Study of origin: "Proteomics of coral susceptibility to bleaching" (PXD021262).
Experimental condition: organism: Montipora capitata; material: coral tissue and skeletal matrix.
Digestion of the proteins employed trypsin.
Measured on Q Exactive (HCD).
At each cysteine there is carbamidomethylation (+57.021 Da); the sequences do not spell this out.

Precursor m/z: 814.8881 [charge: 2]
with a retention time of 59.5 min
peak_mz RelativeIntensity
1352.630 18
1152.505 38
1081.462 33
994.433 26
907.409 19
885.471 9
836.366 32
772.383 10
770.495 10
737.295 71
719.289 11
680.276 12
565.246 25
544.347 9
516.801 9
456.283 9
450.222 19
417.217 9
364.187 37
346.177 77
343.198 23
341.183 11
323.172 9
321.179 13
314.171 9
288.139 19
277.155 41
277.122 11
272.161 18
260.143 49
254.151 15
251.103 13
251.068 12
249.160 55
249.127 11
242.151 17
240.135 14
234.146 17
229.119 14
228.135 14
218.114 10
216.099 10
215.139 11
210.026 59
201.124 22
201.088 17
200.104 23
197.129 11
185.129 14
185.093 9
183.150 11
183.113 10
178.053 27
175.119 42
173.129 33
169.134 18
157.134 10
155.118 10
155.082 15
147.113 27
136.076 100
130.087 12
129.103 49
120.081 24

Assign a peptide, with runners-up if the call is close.
LYSIASSAVGDDESSK
Estimated probability: 99%
Lower-ranked matches: none

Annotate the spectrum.
  136.076 Imm-Y
  346.177 b(3)-18
  737.295 y(7)
  249.160 a(2)
  129.103 y(1)-18
  277.155 b(2)
  1152.505 y(12)
  364.187 b(3)
  173.129 internal-SI-28
  1081.462 y(11)
  836.366 y(8)
  147.113 y(1)
  994.433 y(10)
  565.246 y(5)
  201.124 internal-SI
  450.222 y(4)
  907.409 y(9)
  272.161 internal-SIA
  1352.630 y(14)
  234.146 y(2)
  254.151 internal-SIA-18
  228.135 internal-AVG
  185.129 internal-IA
  251.103 internal-YS
  321.179 y(3)
  130.087 y(1)-17
  680.276 y(6)
  719.289 y(7)-18
  157.134 internal-IA-28
  183.113 internal-SI-18

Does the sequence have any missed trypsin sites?
No missed sites.